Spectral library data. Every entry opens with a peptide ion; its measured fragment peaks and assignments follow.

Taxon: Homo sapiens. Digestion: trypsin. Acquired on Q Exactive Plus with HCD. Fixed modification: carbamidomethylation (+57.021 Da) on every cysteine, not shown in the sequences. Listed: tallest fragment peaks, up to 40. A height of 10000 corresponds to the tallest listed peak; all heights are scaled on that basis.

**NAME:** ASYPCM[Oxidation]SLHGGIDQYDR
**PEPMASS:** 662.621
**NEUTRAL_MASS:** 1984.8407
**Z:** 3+
No., mass/charge, rel_int, annotation
1, 110.071, 762, H immonium
2, 131.081, 565, a2
3, 136.076, 10000, Y immonium
4, 159.076, 629, b2
5, 175.119, 952, y1
6, 223.107, 525, 
7, 258.090, 403, int(PC)
8, 304.130, 918, b3-H2O
9, 371.651, 367, 
10, 492.157, 277, int(PCM[Oxidation]S)
11, 530.742, 712, y9^2
12, 534.241, 889, 
13, 555.575, 3628, y14^3
14, 581.270, 819, y4
15, 582.264, 227, 
16, 588.931, 266, 
17, 609.930, 917, y15^3
18, 638.815, 209, 
19, 696.297, 467, y5
20, 704.320, 676, y12^2
21, 720.343, 214, 
22, 720.845, 257, 
23, 742.305, 324, int(PCM[Oxidation]SLH)
24, 752.334, 566, y13-CH4SO^2
25, 776.330, 226, 
26, 784.336, 1365, y13^2
27, 792.366, 224, y6-NH3
28, 800.864, 3047, y14-CH4SO^2
29, 823.855, 300, y14-H2O^2
30, 824.353, 341, y14-NH3^2
31, 825.344, 218, 
32, 832.862, 5356, y14^2
33, 866.397, 515, y7
34, 876.908, 323, 
35, 877.425, 212, 
36, 914.390, 601, y15^2
37, 923.420, 2075, y8
38, 1060.489, 1097, y9
39, 1061.477, 485, 
40, 1260.591, 232, y11
ID confidence: very strong

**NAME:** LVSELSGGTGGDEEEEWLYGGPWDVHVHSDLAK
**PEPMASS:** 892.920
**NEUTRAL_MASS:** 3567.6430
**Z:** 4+
No., mass/charge, rel_int, annotation
1, 130.065, 783, 
2, 136.075, 789, Y immonium
3, 147.112, 662, y1
4, 159.092, 8186, W immonium
5, 185.165, 860, a2
6, 201.123, 683, y2-NH3
7, 217.080, 605, int(SE)
8, 218.149, 564, y2
9, 259.092, 963, int(EE)
10, 330.165, 614, int(SEL)
11, 429.230, 690, b4
12, 533.287, 918, y5
13, 542.319, 552, b5
14, 629.347, 595, b6
15, 670.349, 1019, y6
16, 702.352, 2083, y12^2
17, 730.867, 2289, y13^2
18, 759.380, 8462, y14^2
19, 769.416, 660, y7
20, 808.404, 1772, 
21, 808.649, 2516, 
22, 832.427, 601, 
23, 840.909, 10000, y15^2
24, 841.210, 571, 
25, 889.450, 607, y8-NH3
26, 897.454, 4919, y16^2
27, 906.468, 1356, y8
28, 990.491, 2200, y17^2
29, 990.980, 1878, 
30, 991.998, 567, 
31, 1005.543, 707, y9
32, 1055.004, 1216, y18^2
33, 1077.527, 1080, 
34, 1119.505, 658, y31^3
35, 1120.571, 622, y10
36, 1202.512, 587, 
37, 1331.590, 557, b14
38, 1460.662, 586, b15
39, 1572.671, 572, 
40, 1589.694, 2595, b16
ID confidence: very strong

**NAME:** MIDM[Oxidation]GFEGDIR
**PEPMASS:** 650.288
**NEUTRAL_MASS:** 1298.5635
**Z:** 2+
No., mass/charge, rel_int, annotation
1, 110.071, 2041, 
2, 120.081, 1458, F immonium
3, 129.102, 7696, 
4, 130.087, 1223, 
5, 136.076, 1128, 
6, 147.112, 3179, 
7, 172.116, 1391, 
8, 175.119, 1711, y1
9, 182.044, 865, 
10, 200.139, 3434, 
11, 209.092, 834, 
12, 217.137, 10000, a2
13, 218.143, 822, 
14, 226.119, 2015, 
15, 228.134, 1821, 
16, 244.130, 2209, 
17, 288.203, 4605, y2
18, 294.181, 3708, 
19, 327.203, 1756, 
20, 343.197, 1895, 
21, 360.160, 1701, b3
22, 390.204, 1747, 
23, 457.243, 4534, 
24, 460.251, 1650, y4
25, 496.228, 828, 
26, 501.267, 1032, 
27, 589.293, 1587, y5
28, 604.314, 1201, 
29, 618.287, 1011, precursor-CH4SO^2
30, 691.343, 2737, 
31, 736.364, 926, y6
32, 740.365, 1045, 
33, 793.385, 4362, y7
34, 876.420, 1481, y8-CH4SO
35, 907.454, 985, 
36, 940.427, 1606, y8
37, 991.449, 3714, y9-CH4SO
38, 1037.471, 814, 
39, 1055.450, 4817, y9
40, 1070.536, 1158, 
ID confidence: very strong

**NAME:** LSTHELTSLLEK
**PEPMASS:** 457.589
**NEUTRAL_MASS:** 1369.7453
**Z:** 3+
No., mass/charge, rel_int, annotation
1, 110.071, 1201, H immonium
2, 120.081, 2296, 
3, 122.498, 522, 
4, 129.102, 1125, y1-H2O
5, 130.066, 1245, y2-NH3^2
6, 130.086, 941, y1-NH3
7, 132.080, 1048, 
8, 136.076, 632, 
9, 147.112, 1848, y1
10, 159.091, 4529, 
11, 170.060, 3762, 
12, 173.129, 821, a2
13, 175.119, 748, 
14, 201.123, 710, b2
15, 234.128, 1777, 
16, 258.144, 688, y2-H2O
17, 261.138, 663, 
18, 276.156, 645, y2
19, 289.134, 2930, 
20, 306.158, 3081, 
21, 317.129, 1096, 
22, 327.684, 501, 
23, 334.153, 844, 
24, 357.146, 526, 
25, 434.236, 3049, 
26, 449.215, 1693, 
27, 455.191, 999, int(STHE)
28, 535.299, 1808, y9^2
29, 563.289, 594, 
30, 568.273, 731, b5
31, 581.303, 10000, 
32, 585.820, 911, y10^2
33, 620.327, 735, y11-H2O^2
34, 629.332, 3052, y11^2
35, 629.843, 1251, 
36, 690.399, 1317, y6
37, 728.370, 6030, 
38, 803.501, 880, 
39, 932.531, 1165, y8
40, 1049.834, 545, 
ID confidence: very strong